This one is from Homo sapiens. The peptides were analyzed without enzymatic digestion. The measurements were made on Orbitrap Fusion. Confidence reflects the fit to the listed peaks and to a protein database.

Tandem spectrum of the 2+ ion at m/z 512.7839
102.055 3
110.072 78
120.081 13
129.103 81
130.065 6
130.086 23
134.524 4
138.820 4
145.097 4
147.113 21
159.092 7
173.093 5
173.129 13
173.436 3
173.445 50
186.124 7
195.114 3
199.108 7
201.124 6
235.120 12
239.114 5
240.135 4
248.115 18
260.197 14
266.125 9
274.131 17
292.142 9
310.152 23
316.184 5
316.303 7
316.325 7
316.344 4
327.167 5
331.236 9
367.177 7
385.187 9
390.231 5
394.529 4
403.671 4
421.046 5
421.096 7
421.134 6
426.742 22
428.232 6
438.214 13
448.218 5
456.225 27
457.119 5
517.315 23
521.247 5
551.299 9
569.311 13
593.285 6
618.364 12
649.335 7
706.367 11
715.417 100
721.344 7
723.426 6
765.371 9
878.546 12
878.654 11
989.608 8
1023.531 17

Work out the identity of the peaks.
y1 +K: 147.113
y2 +L: 260.197
y3 +A: 331.236
y4 +W: 517.315
y5 +T: 618.364
y6 +P: 715.417
y7(2+) +H: 426.742
b2 +AT: 173.093
b3 +H: 310.152
b7: 765.371
y1-18: 129.103
y1-17: 130.086
b3-18: 292.142
a2: 145.097
internal PT: 199.108
internal HP: 235.120
internal TH: 239.114
internal PTW-18: 367.177
internal PTW: 385.187
internal PTWA: 456.225
internal PTWAL: 569.311
imm H: 110.072
imm W: 159.092

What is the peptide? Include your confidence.
ATHPTWALK
Match confidence: 99%

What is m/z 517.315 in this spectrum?
The ion at m/z 517.315 is y4, corresponding to the last 4 residues (WALK), charge 1+.